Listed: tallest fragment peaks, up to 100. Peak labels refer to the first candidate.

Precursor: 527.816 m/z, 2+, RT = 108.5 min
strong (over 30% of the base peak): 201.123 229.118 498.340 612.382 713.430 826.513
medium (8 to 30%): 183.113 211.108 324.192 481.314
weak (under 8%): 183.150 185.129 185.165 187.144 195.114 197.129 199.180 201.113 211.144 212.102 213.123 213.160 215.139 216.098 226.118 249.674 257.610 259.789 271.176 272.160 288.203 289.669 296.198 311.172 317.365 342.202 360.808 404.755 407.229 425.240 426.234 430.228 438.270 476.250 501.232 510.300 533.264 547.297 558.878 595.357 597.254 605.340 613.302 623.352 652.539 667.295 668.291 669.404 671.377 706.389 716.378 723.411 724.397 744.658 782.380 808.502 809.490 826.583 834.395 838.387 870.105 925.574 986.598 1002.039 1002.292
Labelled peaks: 288.20 (y2), 498.34 (y4), 249.67 (y4++), 612.38 (y5), 713.43 (y6), 826.51 (y7), 925.57 (y8), 229.12 (b2), 342.20 (b3), 271.18 (y2-NH3), 481.31 (y4-NH3), 595.36 (y5-NH3), 808.50 (y7-H2O), 809.49 (y7-NH3), 404.76 (y7-H2O++), 211.11 (b2-H2O), 324.19 (b3-H2O), 425.24 (b4-H2O), 201.12 (a2), 183.15 (int. PL-CO), 185.17 (int. VL-CO), 187.14 (int. LT-CO), 197.13 (int. LT-H2O), 211.14 (int. PL), 212.10 (int. NP), 213.16 (int. VL), 215.14 (int. LT), 216.10 (int. TN), 426.23 (int. LTNP), 438.27 (int. NPLI)
Sequence: EVLTNPLIR [99%]
PTMs: none; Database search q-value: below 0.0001; Observed mass: 1053.617 Da; Order not shown by the fragments: P6-L7, I8-R9

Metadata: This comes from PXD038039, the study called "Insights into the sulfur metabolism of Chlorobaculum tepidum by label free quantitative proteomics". Biological source: Chlorobaculum tepidum TLS. Sample conditions: material: whole cell lysate; time: 40 hours post incubation. Enzymatic digestion was performed using trypsin. Peptide fragmentation: HCD.